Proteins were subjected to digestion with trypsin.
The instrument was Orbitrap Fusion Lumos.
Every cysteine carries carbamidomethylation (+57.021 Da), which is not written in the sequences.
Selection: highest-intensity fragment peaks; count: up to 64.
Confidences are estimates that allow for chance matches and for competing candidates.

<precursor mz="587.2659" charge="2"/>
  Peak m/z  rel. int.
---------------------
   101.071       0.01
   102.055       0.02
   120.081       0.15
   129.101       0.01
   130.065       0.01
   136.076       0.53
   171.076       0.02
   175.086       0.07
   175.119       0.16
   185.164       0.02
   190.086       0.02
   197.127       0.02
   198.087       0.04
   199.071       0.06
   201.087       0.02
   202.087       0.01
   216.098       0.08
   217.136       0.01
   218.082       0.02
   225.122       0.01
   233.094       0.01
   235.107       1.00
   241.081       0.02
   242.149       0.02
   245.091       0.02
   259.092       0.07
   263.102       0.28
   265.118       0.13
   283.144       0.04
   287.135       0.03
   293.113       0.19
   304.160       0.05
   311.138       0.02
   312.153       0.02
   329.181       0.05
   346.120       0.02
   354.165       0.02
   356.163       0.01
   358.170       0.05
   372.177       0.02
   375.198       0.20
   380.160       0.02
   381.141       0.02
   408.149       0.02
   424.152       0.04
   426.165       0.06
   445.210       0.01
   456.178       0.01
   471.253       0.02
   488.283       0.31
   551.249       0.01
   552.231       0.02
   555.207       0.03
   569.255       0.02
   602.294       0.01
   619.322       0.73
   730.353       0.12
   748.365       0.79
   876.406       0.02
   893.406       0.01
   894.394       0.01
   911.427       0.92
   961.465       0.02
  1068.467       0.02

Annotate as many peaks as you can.
175.119  y1
304.160  y2
375.198  y3
488.283  y4
619.322  y5
748.365  y6
911.427  y7
263.102  b2
426.165  b3
555.207  b4
287.135  y2-NH3
358.170  y3-NH3
471.253  y4-NH3
602.294  y5-NH3
730.353  y6-H2O
894.394  y7-NH3
245.091  b2-H2O
235.107  a2
201.087  AE internal
265.118  YE-CO internal
283.144  FY-CO internal
293.113  YE internal
311.138  FY internal
424.152  YEM internal
445.210  EMLA internal
102.055  imm E
120.081  imm F
136.076  imm Y

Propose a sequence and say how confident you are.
{"DFYEMLAER": "near certain, 99%"}

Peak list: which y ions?
y1, y2, y3, y4, y5, y6 and y7.